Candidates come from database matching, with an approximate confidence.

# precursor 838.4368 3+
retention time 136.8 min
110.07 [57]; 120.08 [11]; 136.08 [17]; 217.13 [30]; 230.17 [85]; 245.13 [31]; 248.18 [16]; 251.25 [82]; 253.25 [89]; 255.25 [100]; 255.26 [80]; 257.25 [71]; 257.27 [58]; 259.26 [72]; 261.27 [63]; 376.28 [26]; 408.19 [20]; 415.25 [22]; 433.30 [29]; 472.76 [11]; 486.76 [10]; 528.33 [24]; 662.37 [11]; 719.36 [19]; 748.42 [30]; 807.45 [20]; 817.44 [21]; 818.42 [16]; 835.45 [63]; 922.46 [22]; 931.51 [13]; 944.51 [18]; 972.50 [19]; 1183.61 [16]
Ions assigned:
y1 +K[+229.1629] 376.28
y2 +G 433.30
y4 +ND 662.37
y6 +ME 922.46
b2 +[+229.1629]-AN 415.25
b3 +L 528.33
b5 +YG 748.42
b6 +S 835.45
b7 +H 972.50
b7++ 486.76
b6-H2O 817.44
b6-NH3 818.42
a6 807.45
int. PFY 408.19
Imm-H 110.07
Imm-F 120.08
Imm-Y 136.08
intact tag 230.17
Candidate: [+229.1629]-ANLYGSHPFYLVMENDGK[+229.1629] (firm, 99%)
Modified residues: a TMT 6/10/11-plex tag on the N-terminus and a TMT 6/10/11-plex tag on K18; Elemental formula: C109[13C]8H175N25[15N]2O32S; Calculated monoisotopic mass: 2512.2826 Da; Precursor mass error: +2.4 ppm; Share of listed intensity explained: 40%; Bond coverage: 9 of 17; Order taken from the database: A1-N2, Y4-G5, P8-V12, M13-E14, N15-D16

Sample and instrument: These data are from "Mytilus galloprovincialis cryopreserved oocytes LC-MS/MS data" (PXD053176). The biological material was derived from Mytilus galloprovincialis. Recorded for this sample: material: oocytes; multiplexed conditions: seawater control, DMSO 1.5 M, ethylene glycol 1.5 M, each cryoprotectant with flash freezing or monitored slow freezing; fraction: 6. The digesting enzyme was trypsin. The instrument was LTQ Orbitrap Elite.